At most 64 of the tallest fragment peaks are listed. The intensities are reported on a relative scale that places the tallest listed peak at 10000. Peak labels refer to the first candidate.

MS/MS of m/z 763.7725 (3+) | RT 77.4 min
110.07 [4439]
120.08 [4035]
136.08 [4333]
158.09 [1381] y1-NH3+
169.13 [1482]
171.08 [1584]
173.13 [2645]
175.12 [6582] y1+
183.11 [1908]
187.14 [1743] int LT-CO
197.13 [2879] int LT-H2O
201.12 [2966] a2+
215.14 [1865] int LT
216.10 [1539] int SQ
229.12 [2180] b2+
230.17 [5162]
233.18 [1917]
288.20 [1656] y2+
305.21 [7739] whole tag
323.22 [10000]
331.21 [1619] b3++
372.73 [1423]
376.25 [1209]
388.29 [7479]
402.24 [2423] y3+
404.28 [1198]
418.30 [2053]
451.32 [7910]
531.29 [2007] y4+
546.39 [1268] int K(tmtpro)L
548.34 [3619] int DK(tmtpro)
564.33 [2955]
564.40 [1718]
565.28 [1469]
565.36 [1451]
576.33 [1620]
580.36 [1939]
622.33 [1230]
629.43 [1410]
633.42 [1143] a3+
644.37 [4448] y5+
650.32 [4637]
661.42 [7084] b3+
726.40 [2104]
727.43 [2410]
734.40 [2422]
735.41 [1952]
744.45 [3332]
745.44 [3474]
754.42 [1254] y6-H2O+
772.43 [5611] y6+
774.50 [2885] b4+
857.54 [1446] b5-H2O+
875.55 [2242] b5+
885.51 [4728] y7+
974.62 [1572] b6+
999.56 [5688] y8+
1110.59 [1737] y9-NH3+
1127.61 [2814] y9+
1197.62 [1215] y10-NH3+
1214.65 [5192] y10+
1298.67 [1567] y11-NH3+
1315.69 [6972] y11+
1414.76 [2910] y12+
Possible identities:
- LDK(tmtpro)LTVTSQNLQLENLR | 0.99
Elemental formula: C93[13C]7H174N26[15N]2O32; Calculated mass: 2288.3024 Da; Precursor mass error: -3.0 ppm; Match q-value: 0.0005; From protein: HLA class II histocompatibility antigen gamma chain (CD74, P04233); Species: Homo sapiens; Observed mass: 2288.296 Da; Stretches of unproven order: L1-D2

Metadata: The sample was obtained from Homo sapiens. The sample was digested using trypsin. Data were collected with HCD fragmentation on Orbitrap Exploris 480.